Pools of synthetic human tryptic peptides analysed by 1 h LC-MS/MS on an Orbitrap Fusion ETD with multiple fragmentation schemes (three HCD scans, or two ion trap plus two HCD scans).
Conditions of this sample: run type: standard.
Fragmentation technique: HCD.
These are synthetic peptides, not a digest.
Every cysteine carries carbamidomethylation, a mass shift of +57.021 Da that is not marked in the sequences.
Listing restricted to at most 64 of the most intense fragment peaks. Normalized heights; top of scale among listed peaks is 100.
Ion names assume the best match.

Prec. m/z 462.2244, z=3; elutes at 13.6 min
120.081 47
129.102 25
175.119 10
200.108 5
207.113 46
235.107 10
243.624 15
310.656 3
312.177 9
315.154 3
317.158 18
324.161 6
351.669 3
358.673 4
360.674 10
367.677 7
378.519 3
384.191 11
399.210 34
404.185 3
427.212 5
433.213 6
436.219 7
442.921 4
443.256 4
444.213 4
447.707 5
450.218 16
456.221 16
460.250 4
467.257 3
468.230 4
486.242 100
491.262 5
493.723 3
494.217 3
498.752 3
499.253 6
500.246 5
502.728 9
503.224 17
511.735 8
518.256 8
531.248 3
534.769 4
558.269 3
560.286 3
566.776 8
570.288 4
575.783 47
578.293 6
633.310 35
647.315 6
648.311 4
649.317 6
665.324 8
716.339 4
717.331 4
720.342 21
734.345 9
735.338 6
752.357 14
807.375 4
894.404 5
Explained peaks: 175.12 (y1+ +R), 312.18 (y2+ +H), 399.21 (y3+ +S), 200.11 (y3++), 486.24 (y4+ +S), 243.62 (y4++), 633.31 (y5+ +F), 317.16 (y5++), 720.34 (y6+ +S), 360.67 (y6++), 807.38 (y7+ +S), 894.40 (y8+ +S), 447.71 (y8++), 511.74 (y9++ +Q), 575.78 (y10++ +K), 384.19 (y10+++), 649.32 (y11++ +F), 433.21 (y11+++), 235.11 (b2+ +SF), 491.26 (b4+ +KQ), 578.29 (b5+ +S), 665.32 (b6+ +S), 752.36 (b7+ +S), 450.22 (b8++ +F), 468.23 (y4-H2O+), 351.67 (y6-H2O++), 502.73 (y9-H2O++), 503.22 (y9-NH3++), 566.78 (y10-H2O++), 560.29 (b5-H2O+), 647.32 (b6-H2O+), 324.16 (b6-H2O++), 734.35 (b7-H2O+), 367.68 (b7-H2O++), 207.11 (a2+), 456.22 (prec-H2O+++), 120.08 (imm. F)
ID: SFKQSSSFSSHR, probability 0.99
Modifications: none | Mass error: -1.3 ppm | Matched intensity: 81% | Cleavages seen: 11 of 11 | Order not shown by the fragments: none